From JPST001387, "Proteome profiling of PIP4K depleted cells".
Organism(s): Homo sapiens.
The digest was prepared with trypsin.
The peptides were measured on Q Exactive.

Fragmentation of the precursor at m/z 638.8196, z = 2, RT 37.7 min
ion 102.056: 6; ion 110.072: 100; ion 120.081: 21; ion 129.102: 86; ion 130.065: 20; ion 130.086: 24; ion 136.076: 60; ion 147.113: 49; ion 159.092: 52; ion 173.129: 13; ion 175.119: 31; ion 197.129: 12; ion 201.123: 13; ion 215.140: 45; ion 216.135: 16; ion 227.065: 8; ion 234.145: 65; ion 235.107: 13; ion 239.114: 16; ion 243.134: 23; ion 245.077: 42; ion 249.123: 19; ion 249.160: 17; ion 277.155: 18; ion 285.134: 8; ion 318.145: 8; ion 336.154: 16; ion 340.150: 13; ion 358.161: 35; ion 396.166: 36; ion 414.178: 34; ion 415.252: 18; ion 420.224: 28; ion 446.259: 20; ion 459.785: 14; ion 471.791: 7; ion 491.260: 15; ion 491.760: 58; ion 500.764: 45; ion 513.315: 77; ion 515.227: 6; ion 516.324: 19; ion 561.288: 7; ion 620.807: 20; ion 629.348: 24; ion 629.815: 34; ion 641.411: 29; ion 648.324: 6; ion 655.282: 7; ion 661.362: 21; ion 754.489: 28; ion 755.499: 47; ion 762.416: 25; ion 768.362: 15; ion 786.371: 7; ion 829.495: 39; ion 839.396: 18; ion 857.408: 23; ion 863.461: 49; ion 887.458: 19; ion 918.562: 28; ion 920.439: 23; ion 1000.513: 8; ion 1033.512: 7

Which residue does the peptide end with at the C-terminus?
That is lysine (K).

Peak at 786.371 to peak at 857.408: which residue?
The peaks are 71.037 apart, matching alanine (A) with residue mass 71.037.

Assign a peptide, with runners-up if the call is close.
EFHTTGLAWSK, confident, 99%

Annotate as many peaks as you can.
147.113 [y1 +K] | 234.145 [y2 +S] | 420.224 [y3 +W] | 491.260 [y4 +A] | 661.362 [y6 +GL] | 762.416 [y7 +T] | 863.461 [y8 +T] | 1000.513 [y9 +H] | 500.764 [y9++] | 414.178 [b3 +EFH] | 515.227 [b4 +T] | 786.371 [b7 +TGL] | 857.408 [b8 +A] | 129.102 [y1-H2O] | 130.086 [y1-NH3] | 216.135 [y2-H2O] | 491.760 [y9-H2O++] | 396.166 [b3-H2O] | 655.282 [b6-H2O] | 768.362 [b7-H2O] | 839.396 [b8-H2O] | 102.056 [a1] | 249.123 [a2] | 629.815 [parent-H2O++] | 239.114 [int. HT] | 285.134 [int. FH] | 110.072 [immonium H] | 120.081 [immonium F] | 159.092 [immonium W]
Another precursor seems to contribute: EDLYLKPIQR (2+, m/z 637.86): 175.119 [y1] | 245.077 [b2] | 358.161 [b3] | 513.315 [y4] | 641.411 [y5] | 754.489 [y6]